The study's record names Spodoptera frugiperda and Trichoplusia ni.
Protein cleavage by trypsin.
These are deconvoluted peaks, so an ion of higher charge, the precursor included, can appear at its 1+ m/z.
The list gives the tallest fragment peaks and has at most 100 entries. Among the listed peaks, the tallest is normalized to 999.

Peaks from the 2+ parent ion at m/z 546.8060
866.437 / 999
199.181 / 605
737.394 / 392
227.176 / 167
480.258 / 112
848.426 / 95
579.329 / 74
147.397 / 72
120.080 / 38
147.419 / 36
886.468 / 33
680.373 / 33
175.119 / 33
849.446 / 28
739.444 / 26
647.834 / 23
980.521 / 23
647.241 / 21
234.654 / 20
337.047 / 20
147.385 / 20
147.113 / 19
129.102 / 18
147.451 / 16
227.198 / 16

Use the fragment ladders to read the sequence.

The precursor's neutral mass is 1091.597 Da, given m/z 546.8060 and charge 2+.

Take water plus a proton (19.018) as the start and read the y series from the C-terminus:
y1 175.119: +156.101 = R
y? 480.258: +305.139 = a gap of unknown composition
y? 579.329: +99.071 = V
y? 680.373: +101.044 = T
y? 737.394: +57.021 = G
y? 866.437: +129.043 = E
Gap from the last y ion to MH+: 226.17 = possibly L/I + L/I

So far the sequence reads [226.17]EGTV[305.139]R, with masses in place of the unread parts.

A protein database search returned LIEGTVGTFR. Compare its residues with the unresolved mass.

The gap of 226.17 is LI, calculated 226.168.
The gap of 305.139 is GTF, calculated 305.138.
Calculated mass 1091.598 Da; observed 1091.597 Da.

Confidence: confident, 99%
Ion assignments: y1 175.119; y4 480.258; y5 579.329; y6 680.373; y7 737.394; y8 866.437; b2 227.176; y8-H2O 848.426; a2 199.181; Imm-F 120.080